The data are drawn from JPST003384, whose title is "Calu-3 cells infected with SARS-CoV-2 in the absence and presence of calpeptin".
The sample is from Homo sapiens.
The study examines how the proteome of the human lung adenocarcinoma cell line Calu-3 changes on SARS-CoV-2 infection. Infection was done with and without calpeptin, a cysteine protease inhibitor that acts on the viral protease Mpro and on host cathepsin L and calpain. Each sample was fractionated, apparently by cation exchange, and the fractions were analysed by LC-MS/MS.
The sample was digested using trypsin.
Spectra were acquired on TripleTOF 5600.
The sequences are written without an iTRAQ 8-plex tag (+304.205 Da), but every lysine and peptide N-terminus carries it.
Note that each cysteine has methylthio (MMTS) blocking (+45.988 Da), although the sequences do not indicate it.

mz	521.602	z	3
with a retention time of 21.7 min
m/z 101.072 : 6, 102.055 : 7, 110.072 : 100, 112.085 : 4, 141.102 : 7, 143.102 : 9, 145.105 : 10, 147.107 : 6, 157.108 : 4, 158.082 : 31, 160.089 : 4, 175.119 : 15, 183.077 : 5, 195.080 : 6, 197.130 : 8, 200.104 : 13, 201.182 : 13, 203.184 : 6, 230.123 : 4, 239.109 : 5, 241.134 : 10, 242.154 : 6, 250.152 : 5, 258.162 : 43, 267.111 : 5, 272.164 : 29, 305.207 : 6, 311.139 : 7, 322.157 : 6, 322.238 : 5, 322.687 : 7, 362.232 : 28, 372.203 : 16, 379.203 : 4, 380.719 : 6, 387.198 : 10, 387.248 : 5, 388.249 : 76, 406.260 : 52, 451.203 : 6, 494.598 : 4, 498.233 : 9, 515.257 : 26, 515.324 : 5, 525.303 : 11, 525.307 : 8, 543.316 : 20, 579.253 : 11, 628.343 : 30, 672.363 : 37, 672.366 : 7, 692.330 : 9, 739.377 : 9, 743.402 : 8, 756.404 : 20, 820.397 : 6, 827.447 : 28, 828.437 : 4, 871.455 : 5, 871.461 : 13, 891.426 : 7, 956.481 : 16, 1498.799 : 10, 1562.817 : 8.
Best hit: THEAQIQEM[Oxidation]R
Probability correct: 99%
Runners-up: none close
Mods: oxidation on M9; Chemical formula: C57[13C]7H107N20[15N]O22S; Calculated mass: 1561.7825 Da; Matched intensity: 51%; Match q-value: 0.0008; Organism: Homo sapiens; Precursor neutral mass: 1561.784 Da; Order not shown by the fragments: none
Peak identities:
m/z 101.072 : 6 [immonium Q], 102.055 : 7 [immonium E], 110.072 : 100 [immonium H], 112.085 : 4 [immonium R-NH3], 141.102 : 7 [unassigned], 143.102 : 9 [unassigned], 145.105 : 10 [unassigned], 147.107 : 6 [unassigned], 157.108 : 4 [y1-H2O], 158.082 : 31 [unassigned], 160.089 : 4 [unassigned], 175.119 : 15 [y1], 183.077 : 5 [unassigned], 195.080 : 6 [unassigned], 197.130 : 8 [unassigned], 200.104 : 13 [unassigned], 201.182 : 13 [unassigned], 203.184 : 6 [unassigned], 230.123 : 4 [unassigned], 239.109 : 5 [unassigned], 241.134 : 10 [unassigned], 242.154 : 6 [unassigned], 250.152 : 5 [unassigned], 258.162 : 43 [unassigned], 267.111 : 5 [unassigned], 272.164 : 29 [b2 2+], 305.207 : 6 [unassigned], 311.139 : 7 [unassigned], 322.157 : 6 [y2], 322.238 : 5 [unassigned], 322.687 : 7 [unassigned], 362.232 : 28 [unassigned], 372.203 : 16 [b4 2+], 379.203 : 4 [unassigned], 380.719 : 6 [unassigned], 387.198 : 10 [y3-CH4SO], 387.248 : 5 [unassigned], 388.249 : 76 [unassigned], 406.260 : 52 [b1], 451.203 : 6 [y3], 494.598 : 4 [unassigned], 498.233 : 9 [unassigned], 515.257 : 26 [y4-CH4SO], 515.324 : 5 [a2], 525.303 : 11 [unassigned], 525.307 : 8 [b2-H2O], 543.316 : 20 [b2], 579.253 : 11 [y4], 628.343 : 30 [y5-CH4SO], 672.363 : 37 [b3], 672.366 : 7 [unassigned], 692.330 : 9 [y5], 739.377 : 9 [unassigned], 743.402 : 8 [b4], 756.404 : 20 [y6-CH4SO], 820.397 : 6 [y6], 827.447 : 28 [unassigned], 828.437 : 4 [unassigned], 871.455 : 5 [b5], 871.461 : 13 [unassigned], 891.426 : 7 [y7], 956.481 : 16 [y8-CH4SO], 1498.799 : 10 [unassigned], 1562.817 : 8 [unassigned].